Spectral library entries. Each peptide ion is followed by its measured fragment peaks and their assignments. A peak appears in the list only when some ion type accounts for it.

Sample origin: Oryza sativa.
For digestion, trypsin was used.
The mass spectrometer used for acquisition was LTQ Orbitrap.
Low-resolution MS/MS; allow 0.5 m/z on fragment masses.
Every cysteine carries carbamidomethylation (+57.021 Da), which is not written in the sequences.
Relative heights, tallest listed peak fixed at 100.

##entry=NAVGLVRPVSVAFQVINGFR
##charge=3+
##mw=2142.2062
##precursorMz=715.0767
769.5=100 "b15^2"
911.6=55 "b18^2"
883.0=47 "b17^2"
929.9=36 "y17^2"
606.3=26 "y5"
705.4=22 "y6"
1163.6=20 "b12"
979.5=18 "y18^2"
379.3=18 "y3"
493.2=18 "y4"
826.3=18 "b16^2"
984.9=15 "b19^2"
845.2=12 "y15^2"
921.5=12 "y17-NH3^2 or y17-H2O^2"
$$$$
Match confidence: 0.99

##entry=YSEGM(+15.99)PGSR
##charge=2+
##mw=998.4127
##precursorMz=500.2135
416.3=100 "y4"
749.2=52 "y7"
491.1=50 "p-H2O^2"
620.4=40 "y6"
584.2=30 "b5"
750.3=16 "y7 13C"
417.3=16 "y4 13C"
251.1=15 "b2"
566.2=14 "b5-H2O"
621.3=11 "y6 13C"
836.4=10 "y8"
223.0=9 "a2"
563.2=9 "y5"
418.6=9 "y8^2"
362.2=5 "b3-H2O"
585.2=4 "b5 13C"
175.1=3 "y1"
233.0=2 "b2-H2O"
437.2=2 "b4"
564.1=1 "y5 13C"
$$$$
Match confidence: 0.99

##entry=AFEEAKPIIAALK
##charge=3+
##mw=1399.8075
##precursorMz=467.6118
591.7=100 "y11^2"
219.0=12 "b2"
725.5=9 "y7"
363.3=7 "y7^2"
665.2=6 "y12^2"
548.0=5 "b5"
515.4=5 "y5"
676.1=4 "b6"
518.4=4 "y10-H2O^2"
402.3=3 "y4"
338.6=3 "b6^2"
331.1=2 "y3"
$$$$
Match confidence: 0.99

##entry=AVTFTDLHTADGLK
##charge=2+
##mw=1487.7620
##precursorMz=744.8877
659.9=100 "y12^2"
735.7=58 "p-H2O^2"
1070.3=46 "y10"
1172.5=36 "b11"
969.3=32 "y9"
854.3=28 "y8"
650.7=24 "y12-H2O^2"
604.4=22 "y6"
1318.5=18 "y12"
317.2=17 "y3"
1342.5=15 "b13"
885.3=15 "b8"
635.1=10 "b6"
1217.4=9 "y11"
1071.4=9 "y10 13C"
617.1=9 "b6-H2O"
730.1=6 "b7-H2O"
1173.5=6 "b11 13C"
414.1=6 "y4-H2O"
1343.5=6 "b13 13C"
970.4=6 "y9 13C"
1057.5=6 "b10"
951.3=5 "y9-H2O"
502.1=5 "b5-H2O"
1324.5=5 "b13-H2O"
1319.7=4 "y12 13C"
1300.5=4 "y12-H2O"
1039.4=4 "b10-H2O"
886.4=4 "b8 13C"
520.2=3 "b5"
968.3=3 "b9-H2O"
$$$$
Match confidence: 0.99

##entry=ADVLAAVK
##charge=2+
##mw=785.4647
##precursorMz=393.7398
600.4=100 "y6"
501.4=80 "y5"
384.9=55 "p-H2O^2"
187.1=35 "b2"
381.3=17 "b4-H2O"
317.3=16 "y3"
640.4=16 "b7"
246.1=13 "y2"
147.1=12 "y1"
470.2=11 "b5"
159.0=7 "a2"
601.3=5 "y6 13C"
622.3=5 "b7-H2O"
228.2=5 "y2-H2O"
452.3=3 "b5-H2O"
$$$$
Match confidence: 0.99